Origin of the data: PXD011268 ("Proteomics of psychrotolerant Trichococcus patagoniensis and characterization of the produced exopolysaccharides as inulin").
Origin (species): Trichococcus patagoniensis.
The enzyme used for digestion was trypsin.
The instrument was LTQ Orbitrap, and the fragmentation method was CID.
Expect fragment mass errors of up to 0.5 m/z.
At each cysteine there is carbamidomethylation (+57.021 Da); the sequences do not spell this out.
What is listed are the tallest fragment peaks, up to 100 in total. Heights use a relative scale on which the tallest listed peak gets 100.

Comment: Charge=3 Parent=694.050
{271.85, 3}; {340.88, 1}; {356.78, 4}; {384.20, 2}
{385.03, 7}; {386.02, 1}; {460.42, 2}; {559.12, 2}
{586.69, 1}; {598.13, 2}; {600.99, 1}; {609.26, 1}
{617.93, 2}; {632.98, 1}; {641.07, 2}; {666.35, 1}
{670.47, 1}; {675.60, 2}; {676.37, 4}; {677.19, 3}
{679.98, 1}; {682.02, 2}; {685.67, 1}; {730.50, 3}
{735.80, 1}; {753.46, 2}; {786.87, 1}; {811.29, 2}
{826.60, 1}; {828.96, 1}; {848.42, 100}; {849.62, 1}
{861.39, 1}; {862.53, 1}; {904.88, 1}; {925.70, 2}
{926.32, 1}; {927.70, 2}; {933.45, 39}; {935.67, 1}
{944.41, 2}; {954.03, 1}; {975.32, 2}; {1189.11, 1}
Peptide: DVGIPATISELGVKAEDIPR, 0.90
Bond coverage: 2 of 19; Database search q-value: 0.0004; Protein: Lactaldehyde reductase (C8U37_110110, A0A2T5IK45); Protein positions: 333-352; Protein's organism: Trichococcus patagoniensis; Precursor neutral mass: 2079.128 Da; Order taken from the database: D1-V2, G3-I8, S9-R20
Fragment assignments:
y18++	933.45
b8++	384.20
y7-NH3	811.29
b19-H2O++	944.41
y16++ or b17++	848.42